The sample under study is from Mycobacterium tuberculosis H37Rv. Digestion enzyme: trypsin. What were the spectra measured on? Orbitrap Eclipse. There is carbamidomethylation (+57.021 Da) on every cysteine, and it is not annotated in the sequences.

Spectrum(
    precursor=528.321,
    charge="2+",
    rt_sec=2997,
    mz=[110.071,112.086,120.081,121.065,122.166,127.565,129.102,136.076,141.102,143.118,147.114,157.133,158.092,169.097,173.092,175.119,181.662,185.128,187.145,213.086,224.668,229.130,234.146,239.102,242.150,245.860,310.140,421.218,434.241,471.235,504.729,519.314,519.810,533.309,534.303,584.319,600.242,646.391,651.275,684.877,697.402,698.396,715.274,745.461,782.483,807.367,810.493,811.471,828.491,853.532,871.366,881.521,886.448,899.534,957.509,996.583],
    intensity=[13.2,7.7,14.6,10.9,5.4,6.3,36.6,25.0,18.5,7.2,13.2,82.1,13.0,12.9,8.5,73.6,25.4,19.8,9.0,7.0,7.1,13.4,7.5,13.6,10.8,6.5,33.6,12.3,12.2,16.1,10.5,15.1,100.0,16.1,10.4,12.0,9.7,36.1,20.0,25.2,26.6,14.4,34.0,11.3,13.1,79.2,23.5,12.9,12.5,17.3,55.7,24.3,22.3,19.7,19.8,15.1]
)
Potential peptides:
#1 RANEILLAR - 0.99
Modifications: none
Calculated monoisotopic mass: 1054.6247 Da
Backbone bonds with an ion: 7 of 8
Protein match: Probable phosphoglucomutase PgmA (Glucose phosphomutase) (PGM) (pgmA, I6Y2G3)
Observed mass: 1054.627 Da
Fragment assignments:
519.810	precursor-17(2+)
175.119	y1
697.402	b6
881.521	b8
810.493	b7
899.534	y8
853.532	a8
471.235	b4
519.314	precursor-18(2+)
229.130	y2-17
158.092	y1-17
811.471	y7-17
828.491	y7
584.319	b5
112.086	R-17 immonium